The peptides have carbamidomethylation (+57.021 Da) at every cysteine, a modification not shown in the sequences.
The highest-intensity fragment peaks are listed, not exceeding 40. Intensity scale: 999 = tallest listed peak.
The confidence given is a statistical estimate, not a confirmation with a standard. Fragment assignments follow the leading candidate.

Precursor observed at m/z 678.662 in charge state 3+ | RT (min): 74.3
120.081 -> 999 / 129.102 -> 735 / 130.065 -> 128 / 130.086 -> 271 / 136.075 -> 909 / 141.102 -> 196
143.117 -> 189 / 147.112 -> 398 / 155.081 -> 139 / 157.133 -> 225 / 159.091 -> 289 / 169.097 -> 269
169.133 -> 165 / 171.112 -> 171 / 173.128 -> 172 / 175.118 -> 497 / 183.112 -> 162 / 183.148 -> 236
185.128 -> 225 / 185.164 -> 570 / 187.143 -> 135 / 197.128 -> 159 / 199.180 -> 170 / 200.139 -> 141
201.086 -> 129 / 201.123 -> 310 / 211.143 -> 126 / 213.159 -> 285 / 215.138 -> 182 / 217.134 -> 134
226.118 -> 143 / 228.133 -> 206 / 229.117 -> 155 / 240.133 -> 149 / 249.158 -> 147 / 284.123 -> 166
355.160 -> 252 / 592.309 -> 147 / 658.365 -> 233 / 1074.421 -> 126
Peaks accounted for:
147.11 y1
592.31 y6
1074.42 b9
129.10 y1-H2O
130.09 y1-NH3
120.08 immonium F
Interpretation: SERENVDEDIAAIGSGPFK
P(correct): 60%
Lower-ranked matches: none in contention
Precursor neutral mass: 2032.964 Da

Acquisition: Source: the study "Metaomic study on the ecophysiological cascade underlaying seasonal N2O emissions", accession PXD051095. Long-term metaproteomics, resolved with metagenomes, was combined with ex situ kinetic tests to study the ecophysiology of a nitrous oxide (N2O)-emitting wastewater treatment plant community across seasons. The aim was to find the environmental and operational triggers of nitrification imbalance that lead to N2O emissions. Runs are activated sludge biomass samples collected over time. The sample: organism: wastewater treatment plant microbial community; extract: total protein, tryptic peptides. Cleaved with trypsin. Instrument: Q Exactive Plus (fragmentation by HCD).